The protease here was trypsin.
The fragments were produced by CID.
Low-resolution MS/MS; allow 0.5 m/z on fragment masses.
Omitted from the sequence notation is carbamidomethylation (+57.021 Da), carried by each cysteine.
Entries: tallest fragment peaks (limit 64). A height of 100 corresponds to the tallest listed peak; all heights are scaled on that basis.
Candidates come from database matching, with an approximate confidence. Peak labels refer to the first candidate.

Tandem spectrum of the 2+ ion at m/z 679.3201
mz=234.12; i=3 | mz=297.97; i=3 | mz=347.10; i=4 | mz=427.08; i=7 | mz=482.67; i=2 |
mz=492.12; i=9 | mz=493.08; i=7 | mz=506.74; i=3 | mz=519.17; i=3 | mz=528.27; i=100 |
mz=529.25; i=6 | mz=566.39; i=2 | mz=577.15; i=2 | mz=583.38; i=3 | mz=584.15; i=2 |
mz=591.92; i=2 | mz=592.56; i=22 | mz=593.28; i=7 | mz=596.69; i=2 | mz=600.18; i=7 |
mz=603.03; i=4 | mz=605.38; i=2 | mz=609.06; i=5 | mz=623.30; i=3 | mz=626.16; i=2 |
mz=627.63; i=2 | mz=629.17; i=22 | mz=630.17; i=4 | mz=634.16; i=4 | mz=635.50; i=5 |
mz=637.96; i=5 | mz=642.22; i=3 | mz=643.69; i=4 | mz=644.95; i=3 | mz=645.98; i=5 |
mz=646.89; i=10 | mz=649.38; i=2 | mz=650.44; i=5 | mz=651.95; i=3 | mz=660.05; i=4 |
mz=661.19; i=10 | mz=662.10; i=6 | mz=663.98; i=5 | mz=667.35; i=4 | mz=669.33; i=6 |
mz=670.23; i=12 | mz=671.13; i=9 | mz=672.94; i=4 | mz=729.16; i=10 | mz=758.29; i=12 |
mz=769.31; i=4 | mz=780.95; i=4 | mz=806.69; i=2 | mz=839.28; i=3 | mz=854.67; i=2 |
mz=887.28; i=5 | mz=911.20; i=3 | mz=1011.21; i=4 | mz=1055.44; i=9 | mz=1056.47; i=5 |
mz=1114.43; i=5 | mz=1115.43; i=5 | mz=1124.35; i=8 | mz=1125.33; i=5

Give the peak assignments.
234.12 y2+ | 347.10 y3+ | 629.17 y6+ | 758.29 y7+ | 887.28 y8+ | 1055.44 y10+ | 528.27 y10++ | 592.56 y11++ | 600.18 b5+ | 729.16 b6+ | 1124.35 b10+ | 670.23 precursor-H2O++ | 630.17 y6+ iso1 | 1056.47 y10+ iso1 | 1125.33 b10+ iso1

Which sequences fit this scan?
[Acetyl]-MEPAEEPGQISK
How sure: almost certain, 99%

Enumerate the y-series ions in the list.
y2, y3, y6, y7, y8, y10 and y11.

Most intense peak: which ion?
m/z 528.27 is identified as y10++, representing the last 10 residues (PAEEPGQISK), charge 2+.